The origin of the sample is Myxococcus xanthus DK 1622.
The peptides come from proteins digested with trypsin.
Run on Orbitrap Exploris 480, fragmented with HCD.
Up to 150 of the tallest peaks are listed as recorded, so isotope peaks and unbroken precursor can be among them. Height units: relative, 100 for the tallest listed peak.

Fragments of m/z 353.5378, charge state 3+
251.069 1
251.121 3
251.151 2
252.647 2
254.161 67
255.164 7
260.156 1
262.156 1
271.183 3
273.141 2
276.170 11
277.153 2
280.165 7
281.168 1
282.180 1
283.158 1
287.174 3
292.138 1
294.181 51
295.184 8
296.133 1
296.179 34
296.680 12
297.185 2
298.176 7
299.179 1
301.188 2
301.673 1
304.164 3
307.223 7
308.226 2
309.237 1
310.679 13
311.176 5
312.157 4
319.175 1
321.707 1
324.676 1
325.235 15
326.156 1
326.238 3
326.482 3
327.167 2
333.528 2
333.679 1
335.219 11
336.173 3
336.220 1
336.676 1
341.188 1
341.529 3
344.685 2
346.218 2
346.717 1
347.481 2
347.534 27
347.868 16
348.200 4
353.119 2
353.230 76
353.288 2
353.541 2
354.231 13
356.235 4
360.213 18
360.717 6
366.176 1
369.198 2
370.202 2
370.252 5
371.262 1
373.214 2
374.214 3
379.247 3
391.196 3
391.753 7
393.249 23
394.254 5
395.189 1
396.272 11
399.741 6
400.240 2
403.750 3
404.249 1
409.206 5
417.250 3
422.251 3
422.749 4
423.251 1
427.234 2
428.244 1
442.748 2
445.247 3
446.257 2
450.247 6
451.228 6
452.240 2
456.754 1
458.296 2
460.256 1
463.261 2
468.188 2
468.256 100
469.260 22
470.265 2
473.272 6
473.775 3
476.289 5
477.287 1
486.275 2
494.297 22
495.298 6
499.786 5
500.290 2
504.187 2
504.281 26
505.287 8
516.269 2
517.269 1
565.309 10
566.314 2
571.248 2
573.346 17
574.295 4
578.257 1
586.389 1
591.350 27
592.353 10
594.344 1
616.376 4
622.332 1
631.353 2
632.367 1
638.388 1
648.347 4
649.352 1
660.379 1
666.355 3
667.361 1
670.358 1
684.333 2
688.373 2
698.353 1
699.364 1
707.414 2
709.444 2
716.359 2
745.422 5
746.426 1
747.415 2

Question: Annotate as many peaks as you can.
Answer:
254.161: b2
255.164: b2 iso1
276.170: y2-H2O
277.153: y2-NH3
280.165: internal PTV-H2O
281.168: internal PTV-H2O iso1
283.158: b5(2+)
287.174: y5-H2O(2+)
294.181: y2
295.184: y2 iso1
296.179: y5(2+)
296.680: y5(2+) iso1
298.176: internal PTV
299.179: internal PTV iso1
312.157: internal PVD
324.676: b6-H2O(2+)
325.235: a3
326.238: a3 iso1
333.679: b6(2+)
335.219: b3-H2O
336.220: b3-H2O iso1
344.685: y6-H2O(2+)
347.534: precursor-H2O(3+)
347.868: precursor-H2O(3+) iso1
348.200: precursor-H2O(3+) iso2
353.541: precursor(3+)
374.214: b7-H2O(2+)
393.249: y3
394.254: y3 iso1
409.206: internal PVDP
442.748: y8-H2O(2+)
445.247: internal PTVF
450.247: b4-H2O
451.228: b4-NH3
456.754: b8(2+)
468.256: b4
469.260: b4 iso1
470.265: b4 iso2
476.289: y4-H2O
494.297: y4
495.298: y4 iso1
565.309: b5
566.314: b5 iso1
591.350: y5
592.353: y5 iso1
648.347: b6-H2O
649.352: b6-H2O iso1
666.355: b6
667.361: b6 iso1
747.415: b7-H2O

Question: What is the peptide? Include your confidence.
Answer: RPVDPTVFK (almost certain)